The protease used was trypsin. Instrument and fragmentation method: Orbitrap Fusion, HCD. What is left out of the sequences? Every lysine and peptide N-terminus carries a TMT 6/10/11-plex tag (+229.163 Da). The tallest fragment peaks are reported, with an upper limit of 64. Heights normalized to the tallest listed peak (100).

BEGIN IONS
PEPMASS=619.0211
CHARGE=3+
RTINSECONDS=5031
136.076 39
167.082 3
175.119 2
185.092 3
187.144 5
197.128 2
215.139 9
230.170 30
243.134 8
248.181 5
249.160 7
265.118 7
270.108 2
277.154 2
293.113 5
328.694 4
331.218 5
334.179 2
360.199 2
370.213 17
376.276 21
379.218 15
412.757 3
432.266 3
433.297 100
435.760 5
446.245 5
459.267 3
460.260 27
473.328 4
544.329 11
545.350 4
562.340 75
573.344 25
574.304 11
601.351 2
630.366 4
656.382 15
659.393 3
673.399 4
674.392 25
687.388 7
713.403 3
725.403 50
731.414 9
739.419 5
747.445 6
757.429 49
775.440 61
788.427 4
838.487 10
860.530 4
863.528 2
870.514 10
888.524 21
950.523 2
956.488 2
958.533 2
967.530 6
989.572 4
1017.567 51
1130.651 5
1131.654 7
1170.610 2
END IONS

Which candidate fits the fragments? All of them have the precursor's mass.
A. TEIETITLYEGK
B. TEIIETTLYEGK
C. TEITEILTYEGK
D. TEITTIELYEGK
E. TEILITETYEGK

It's D: TEITTIELYEGK. b and y ions matched: 10 for A, 10 for B, 9 for C, 14 for D and 8 for E.

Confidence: very strong
Peak annotations: [(376.28, "y1"), (433.30, "y2"), (562.34, "y3"), (725.40, "y4"), (838.49, "y5"), (967.53, "y6"), (331.22, "b1"), (460.26, "b2"), (573.34, "b3"), (674.39, "b4"), (775.44, "b5"), (888.52, "b6"), (1017.57, "b7"), (1130.65, "b8"), (544.33, "y3-H2O"), (656.38, "b4-H2O"), (757.43, "b5-H2O"), (870.51, "b6-H2O"), (432.27, "a2"), (545.35, "a3"), (747.45, "a5"), (860.53, "a6"), (989.57, "a7"), (187.14, "internal-IT-CO"), (197.13, "internal-IT-H2O"), (215.14, "internal-IT"), (243.13, "internal-EI"), (249.16, "internal-LY-CO"), (265.12, "internal-YE-CO"), (277.15, "internal-LY"), (293.11, "internal-YE"), (136.08, "imm(Y)"), (230.17, "whole tag"), (1131.65, "b8 M+1")]